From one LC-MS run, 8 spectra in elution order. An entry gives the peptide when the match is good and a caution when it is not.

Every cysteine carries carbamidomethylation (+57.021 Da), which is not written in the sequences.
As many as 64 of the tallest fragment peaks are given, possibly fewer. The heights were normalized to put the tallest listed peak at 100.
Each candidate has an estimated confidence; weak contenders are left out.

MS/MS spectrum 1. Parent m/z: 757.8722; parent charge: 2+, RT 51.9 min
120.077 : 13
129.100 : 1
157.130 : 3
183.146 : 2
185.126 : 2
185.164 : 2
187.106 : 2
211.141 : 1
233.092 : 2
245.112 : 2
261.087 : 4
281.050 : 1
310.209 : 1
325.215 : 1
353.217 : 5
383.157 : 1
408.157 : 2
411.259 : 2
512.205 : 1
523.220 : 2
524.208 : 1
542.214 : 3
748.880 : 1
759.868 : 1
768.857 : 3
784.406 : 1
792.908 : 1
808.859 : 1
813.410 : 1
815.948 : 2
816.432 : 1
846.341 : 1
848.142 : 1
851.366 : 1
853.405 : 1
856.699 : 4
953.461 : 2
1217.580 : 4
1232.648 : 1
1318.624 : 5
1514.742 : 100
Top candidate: no reliable match

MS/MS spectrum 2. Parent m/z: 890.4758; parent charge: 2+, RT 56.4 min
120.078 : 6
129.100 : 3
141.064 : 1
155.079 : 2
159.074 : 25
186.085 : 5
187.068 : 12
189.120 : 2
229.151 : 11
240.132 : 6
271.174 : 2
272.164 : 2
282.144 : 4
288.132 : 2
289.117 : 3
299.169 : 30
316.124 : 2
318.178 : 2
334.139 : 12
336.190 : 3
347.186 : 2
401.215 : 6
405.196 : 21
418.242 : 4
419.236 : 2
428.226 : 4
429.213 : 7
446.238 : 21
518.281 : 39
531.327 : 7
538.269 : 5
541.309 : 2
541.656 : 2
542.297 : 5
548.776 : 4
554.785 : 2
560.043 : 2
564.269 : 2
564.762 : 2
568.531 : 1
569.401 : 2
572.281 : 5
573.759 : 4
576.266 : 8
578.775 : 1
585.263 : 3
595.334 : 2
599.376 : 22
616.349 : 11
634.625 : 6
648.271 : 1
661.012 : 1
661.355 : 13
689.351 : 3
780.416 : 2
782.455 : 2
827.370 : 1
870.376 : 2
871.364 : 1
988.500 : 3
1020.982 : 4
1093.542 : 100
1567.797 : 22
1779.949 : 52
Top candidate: IVDEADELIAHNTIVK (0.45)
Peaks accounted for:
* 229.151 = y2-NH3
* 782.455 = y7
* 1567.797 = y14
* 1779.949 = precursor

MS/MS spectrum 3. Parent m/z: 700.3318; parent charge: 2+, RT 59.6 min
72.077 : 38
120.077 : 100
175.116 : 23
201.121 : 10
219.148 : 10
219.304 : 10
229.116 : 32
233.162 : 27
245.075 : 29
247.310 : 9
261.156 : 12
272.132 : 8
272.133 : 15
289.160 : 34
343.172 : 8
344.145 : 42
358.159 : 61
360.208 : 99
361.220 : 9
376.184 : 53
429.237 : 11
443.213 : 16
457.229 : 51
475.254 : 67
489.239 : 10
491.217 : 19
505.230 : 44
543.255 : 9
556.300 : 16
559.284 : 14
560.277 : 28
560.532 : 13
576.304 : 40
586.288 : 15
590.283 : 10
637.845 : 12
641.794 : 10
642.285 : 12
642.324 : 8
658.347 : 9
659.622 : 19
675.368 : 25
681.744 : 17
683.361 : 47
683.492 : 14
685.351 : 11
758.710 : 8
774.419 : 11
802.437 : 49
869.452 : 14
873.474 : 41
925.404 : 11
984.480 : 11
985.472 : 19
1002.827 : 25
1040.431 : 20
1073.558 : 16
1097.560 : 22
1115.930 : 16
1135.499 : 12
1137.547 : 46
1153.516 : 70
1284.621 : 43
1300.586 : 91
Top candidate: VFLDEVVAEANR with a potassium ion in place of a proton (+37.956 Da); the site is not settled (0.90)
Protein's organism: Cuniculiplasma divulgatum
Peaks accounted for:
* 120.077 = imm(F)
* 175.116 = y1
* 219.148 = a2
* 272.133 = y2-NH3
* 289.160 = y2
* 343.172 = y3-NH3
* 344.145 = DEV internal
* 358.159 = LDE internal
* 376.184 = FLD internal
* 443.213 = DEVV internal
* 457.229 = LDEV internal
* 475.254 = b4
* 586.288 = b5-H2O
* 641.794 = y11-H2O^2
* 642.285 = y11-NH3^2
* 685.351 = b6-H2O
* 802.437 = b7
* 873.474 = b8
* 925.404 = y8
* 1040.431 = y9
* 1135.499 = y10-H2O
* 1153.516 = y10
* 1300.586 = y11

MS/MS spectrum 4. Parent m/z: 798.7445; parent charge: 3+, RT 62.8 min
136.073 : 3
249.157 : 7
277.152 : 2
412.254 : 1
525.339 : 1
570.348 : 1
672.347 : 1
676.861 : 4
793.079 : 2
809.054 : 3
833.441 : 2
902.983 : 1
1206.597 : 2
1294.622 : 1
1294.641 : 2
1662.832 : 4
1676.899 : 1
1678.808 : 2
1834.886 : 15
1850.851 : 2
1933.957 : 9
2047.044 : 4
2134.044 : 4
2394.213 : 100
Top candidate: YLALVGDPVTNEPIGTTEQNLK plus a sodium ion in place of a proton (+21.982 Da), site not determined (0.40)
Peaks accounted for:
* 277.152 = b2
* 672.347 = y12^2
* 793.079 = precursor-NH3^3
* 833.441 = y7
* 1294.622 = b12
* 1662.832 = b16
* 1834.886 = y17
* 1933.957 = y18
* 2047.044 = y19
* 2394.213 = precursor

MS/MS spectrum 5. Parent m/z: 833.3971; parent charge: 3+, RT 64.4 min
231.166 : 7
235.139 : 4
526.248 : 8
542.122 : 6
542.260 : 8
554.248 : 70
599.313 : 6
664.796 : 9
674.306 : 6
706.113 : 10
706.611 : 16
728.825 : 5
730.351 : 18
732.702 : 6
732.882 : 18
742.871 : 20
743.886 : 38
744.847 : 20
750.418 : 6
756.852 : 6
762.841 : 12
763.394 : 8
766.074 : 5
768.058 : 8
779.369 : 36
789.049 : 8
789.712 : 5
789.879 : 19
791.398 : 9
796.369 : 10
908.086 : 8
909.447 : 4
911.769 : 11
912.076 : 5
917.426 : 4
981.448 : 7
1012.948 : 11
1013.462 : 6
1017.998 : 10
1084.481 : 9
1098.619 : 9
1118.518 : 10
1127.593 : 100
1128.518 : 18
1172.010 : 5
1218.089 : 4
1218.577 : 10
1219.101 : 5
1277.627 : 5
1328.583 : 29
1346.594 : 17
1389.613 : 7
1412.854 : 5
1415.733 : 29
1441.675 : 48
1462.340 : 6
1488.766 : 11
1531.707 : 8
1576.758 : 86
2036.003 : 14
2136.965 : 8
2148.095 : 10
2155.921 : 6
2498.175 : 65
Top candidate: YVVIDNGNVIGFTDTYQEATEK plus a sodium ion in place of a proton (+21.982 Da), site not determined (0.40)
Peaks accounted for:
* 1084.481 = y9
* 1118.518 = y20^2
* 1389.613 = y12
* 2136.965 = y19
* 2498.175 = precursor

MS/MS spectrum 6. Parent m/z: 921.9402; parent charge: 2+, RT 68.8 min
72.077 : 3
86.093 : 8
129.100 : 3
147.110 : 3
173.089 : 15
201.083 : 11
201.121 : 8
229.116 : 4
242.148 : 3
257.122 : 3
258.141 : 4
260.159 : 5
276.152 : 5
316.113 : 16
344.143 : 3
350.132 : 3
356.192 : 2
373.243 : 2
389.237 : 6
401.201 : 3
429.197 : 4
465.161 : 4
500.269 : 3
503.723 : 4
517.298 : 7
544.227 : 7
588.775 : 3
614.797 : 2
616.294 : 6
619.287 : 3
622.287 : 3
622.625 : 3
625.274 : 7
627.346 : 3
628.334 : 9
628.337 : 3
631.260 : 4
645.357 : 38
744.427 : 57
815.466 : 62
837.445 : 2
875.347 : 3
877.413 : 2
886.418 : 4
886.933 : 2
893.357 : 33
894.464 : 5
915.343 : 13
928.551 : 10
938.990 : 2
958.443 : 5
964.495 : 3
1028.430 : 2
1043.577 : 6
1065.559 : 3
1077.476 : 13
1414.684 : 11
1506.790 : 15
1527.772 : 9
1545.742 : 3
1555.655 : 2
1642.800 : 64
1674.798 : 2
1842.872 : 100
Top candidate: no confident match

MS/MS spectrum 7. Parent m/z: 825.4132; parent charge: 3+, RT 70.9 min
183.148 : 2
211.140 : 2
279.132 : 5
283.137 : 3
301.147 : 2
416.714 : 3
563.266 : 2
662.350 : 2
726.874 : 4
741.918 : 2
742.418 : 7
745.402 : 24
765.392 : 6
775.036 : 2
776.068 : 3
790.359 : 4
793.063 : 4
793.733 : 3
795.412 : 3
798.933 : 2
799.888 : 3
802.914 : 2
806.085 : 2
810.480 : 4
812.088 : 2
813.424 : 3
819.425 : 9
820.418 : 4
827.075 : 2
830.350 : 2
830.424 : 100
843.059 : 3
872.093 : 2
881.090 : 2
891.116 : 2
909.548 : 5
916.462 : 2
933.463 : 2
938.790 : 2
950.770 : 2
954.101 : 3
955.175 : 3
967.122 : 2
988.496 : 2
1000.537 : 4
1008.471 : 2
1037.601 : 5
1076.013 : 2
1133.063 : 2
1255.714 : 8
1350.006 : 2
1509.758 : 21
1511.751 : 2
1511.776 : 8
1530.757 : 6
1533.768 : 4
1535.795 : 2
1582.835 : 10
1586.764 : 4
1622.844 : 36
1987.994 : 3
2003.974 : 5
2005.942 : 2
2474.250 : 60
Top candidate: IPIFPEIVQNGDEGIPAVEASEK + a sodium ion in place of a proton (+21.982 Da) (site open) (0.40)
Peaks accounted for:
* 183.148 = a2
* 211.140 = b2
* 810.480 = b7
* 819.425 = precursor-H2O^3
* 909.548 = b8
* 1037.601 = b9
* 1076.013 = y20^2
* 1509.758 = b14
* 1622.844 = b15
* 2003.974 = y19
* 2474.250 = precursor

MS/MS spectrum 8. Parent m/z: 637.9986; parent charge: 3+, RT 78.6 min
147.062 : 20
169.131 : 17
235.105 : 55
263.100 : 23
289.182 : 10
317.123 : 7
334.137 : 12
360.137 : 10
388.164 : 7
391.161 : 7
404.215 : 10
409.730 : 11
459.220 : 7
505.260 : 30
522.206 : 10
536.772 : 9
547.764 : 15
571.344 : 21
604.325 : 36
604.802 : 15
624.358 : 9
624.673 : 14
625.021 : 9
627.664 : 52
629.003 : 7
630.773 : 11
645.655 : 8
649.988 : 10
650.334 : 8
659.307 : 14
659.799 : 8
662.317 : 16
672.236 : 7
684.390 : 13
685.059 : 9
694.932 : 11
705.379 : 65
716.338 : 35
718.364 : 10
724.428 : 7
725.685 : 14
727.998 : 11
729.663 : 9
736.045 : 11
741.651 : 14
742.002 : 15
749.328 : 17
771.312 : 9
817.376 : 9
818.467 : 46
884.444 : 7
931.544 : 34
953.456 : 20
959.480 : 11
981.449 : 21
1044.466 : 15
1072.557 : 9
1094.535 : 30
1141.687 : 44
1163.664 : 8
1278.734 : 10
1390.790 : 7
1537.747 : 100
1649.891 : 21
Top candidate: unassigned

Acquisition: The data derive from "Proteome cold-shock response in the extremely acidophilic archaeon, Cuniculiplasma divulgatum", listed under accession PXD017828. Sample origin: Cuniculiplasma divulgatum. Sample conditions: strain: S5 (JCM 30642T); material: cells; medium: modified DSMZ medium 88. Protein digestion was performed with trypsin.